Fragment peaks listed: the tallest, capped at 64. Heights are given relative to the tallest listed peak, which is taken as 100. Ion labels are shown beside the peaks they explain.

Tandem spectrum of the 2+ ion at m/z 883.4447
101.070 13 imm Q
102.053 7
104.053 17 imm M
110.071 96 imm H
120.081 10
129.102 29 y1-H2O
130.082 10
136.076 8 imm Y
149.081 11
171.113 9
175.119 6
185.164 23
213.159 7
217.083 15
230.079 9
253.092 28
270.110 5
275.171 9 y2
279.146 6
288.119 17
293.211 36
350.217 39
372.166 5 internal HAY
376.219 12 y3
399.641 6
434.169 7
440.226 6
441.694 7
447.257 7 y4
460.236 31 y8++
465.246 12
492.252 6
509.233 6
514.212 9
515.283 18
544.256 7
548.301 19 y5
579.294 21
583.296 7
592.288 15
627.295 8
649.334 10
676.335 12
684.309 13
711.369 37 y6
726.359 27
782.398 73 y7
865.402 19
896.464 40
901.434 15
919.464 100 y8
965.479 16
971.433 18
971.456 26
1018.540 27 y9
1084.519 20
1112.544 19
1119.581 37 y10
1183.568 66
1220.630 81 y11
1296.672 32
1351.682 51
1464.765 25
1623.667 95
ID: VEGLM[Oxidation]TTVHAYTATQK (confidence 99%)
Matched intensity: 41% | Backbone bonds with an ion: 10 of 15 | Precursor neutral mass: 1764.875 Da | Cleavage: one end was not made by the enzyme | Residues whose order the peaks leave open: V1-M5, Q15-K16

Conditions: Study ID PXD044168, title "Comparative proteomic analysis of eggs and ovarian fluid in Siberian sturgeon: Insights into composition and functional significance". Sample origin: Acipenser baerii. The peptides result from digestion with trypsin. Acquired on Orbitrap Exploris 480.